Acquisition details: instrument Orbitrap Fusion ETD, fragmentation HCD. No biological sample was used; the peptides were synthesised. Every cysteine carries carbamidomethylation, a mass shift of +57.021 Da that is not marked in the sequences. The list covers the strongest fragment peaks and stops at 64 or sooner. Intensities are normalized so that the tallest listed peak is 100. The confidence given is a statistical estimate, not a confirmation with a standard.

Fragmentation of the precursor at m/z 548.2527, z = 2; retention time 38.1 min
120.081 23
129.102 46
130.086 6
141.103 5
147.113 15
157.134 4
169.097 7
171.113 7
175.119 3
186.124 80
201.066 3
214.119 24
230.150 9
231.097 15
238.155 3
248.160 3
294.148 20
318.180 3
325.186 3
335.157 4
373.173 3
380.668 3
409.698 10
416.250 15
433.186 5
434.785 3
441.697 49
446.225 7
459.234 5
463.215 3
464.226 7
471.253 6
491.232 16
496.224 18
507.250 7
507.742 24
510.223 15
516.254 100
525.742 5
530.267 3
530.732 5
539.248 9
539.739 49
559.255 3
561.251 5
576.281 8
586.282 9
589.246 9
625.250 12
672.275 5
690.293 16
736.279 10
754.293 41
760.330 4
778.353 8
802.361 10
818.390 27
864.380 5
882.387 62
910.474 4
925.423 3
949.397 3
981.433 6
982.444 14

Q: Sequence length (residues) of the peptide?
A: 9 residues.

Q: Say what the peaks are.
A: [(147.113, "y1 +K"), (294.148, "y2 +M(+15.99)"), (510.223, "y4 +SE"), (625.250, "y5 +D"), (754.293, "y6 +E"), (882.387, "y7 +K"), (441.697, "y7^2"), (491.232, "y8^2 +V"), (214.119, "b2 +NV"), (471.253, "b4 +KE"), (586.282, "b5 +D"), (802.361, "b7 +SE"), (949.397, "b8 +M(+15.99)"), (129.102, "y1-H2O"), (130.086, "y1-NH3"), (230.150, "y2-CH4SO"), (446.225, "y4-CH4SO"), (561.251, "y5-CH4SO"), (690.293, "y6-CH4SO"), (736.279, "y6-H2O"), (818.390, "y7-CH4SO"), (864.380, "y7-H2O"), (409.698, "y7-CH4SO^2"), (433.186, "y7-NH3^2"), (459.234, "y8-CH4SO^2"), (325.186, "b3-NH3"), (186.124, "a2"), (516.254, "precursor-CH4SO^2"), (539.248, "precursor-H2O^2"), (539.739, "precursor-NH3^2"), (373.173, "internal-KED")]

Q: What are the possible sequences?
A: NVKEDSEM(+15.99)K (high, 99%)

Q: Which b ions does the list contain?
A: b2, b4, b5, b7 and b8.